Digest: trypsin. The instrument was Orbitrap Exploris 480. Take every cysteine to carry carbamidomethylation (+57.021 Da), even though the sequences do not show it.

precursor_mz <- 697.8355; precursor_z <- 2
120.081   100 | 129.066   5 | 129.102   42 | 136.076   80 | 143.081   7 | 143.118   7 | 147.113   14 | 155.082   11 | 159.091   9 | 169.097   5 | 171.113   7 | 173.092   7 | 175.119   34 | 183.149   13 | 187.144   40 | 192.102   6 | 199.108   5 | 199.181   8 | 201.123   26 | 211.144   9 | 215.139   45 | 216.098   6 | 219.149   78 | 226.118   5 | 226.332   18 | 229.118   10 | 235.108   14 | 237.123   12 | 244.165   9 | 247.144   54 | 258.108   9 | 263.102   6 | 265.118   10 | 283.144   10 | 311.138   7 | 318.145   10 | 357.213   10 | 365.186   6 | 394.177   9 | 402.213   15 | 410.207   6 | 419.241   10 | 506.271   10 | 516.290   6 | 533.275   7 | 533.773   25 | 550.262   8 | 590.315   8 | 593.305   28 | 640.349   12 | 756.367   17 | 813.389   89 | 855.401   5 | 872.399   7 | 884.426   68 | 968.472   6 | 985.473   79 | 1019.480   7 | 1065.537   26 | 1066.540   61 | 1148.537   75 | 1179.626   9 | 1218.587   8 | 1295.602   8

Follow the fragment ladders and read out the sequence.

The 2+ precursor ion, m/z 697.8355, has neutral mass 1393.656 Da.

y-ion ladder, read starting at the C-terminus, from H2O plus a proton (19.018):
y1 175.119: +156.101 = R
y3 419.241: +244.122 = tentatively F + P, or L/I + M, order unknown
y4 506.271: +87.030 = S
y5 593.305: +87.034 = S
y6 756.367: +163.062 = Y
y7 813.389: +57.022 = G
y8 884.426: +71.037 = A
y9 985.473: +101.047 = T
y10 1148.537: +163.064 = Y
y11 1295.602: +147.065 = F
Subtract the last y ion from the whole peptide (MH+): 99.06 = V

b series from the N-terminal end, starting value H+ (1.007):
b2 247.144: +246.137 = tentatively F + V, order unknown
b3 410.207: +163.063 = Y

Result: VFYTAGYSS<gap 244.122>R, incomplete where a mass is shown.

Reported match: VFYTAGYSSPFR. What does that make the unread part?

Gap 244.122 -> PF (244.121)
Total: 1393.667 Da calculated, 1393.656 Da from the precursor.

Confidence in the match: good
Ions assigned:
  120.081 imm. F
  129.066 int AG
  136.076 imm. Y
  155.082 int TA-18
  173.092 int TA
  175.119 y1
  219.149 a2
  237.123 int YT-28
  247.144 b2
  265.118 int YT
  283.144 int FY-28
  311.138 int FY
  402.213 y3-17
  410.207 b3
  419.241 y3
  506.271 y4
  593.305 y5
  756.367 y6
  813.389 y7
  884.426 y8
  985.473 y9
  1148.537 y10
  1295.602 y11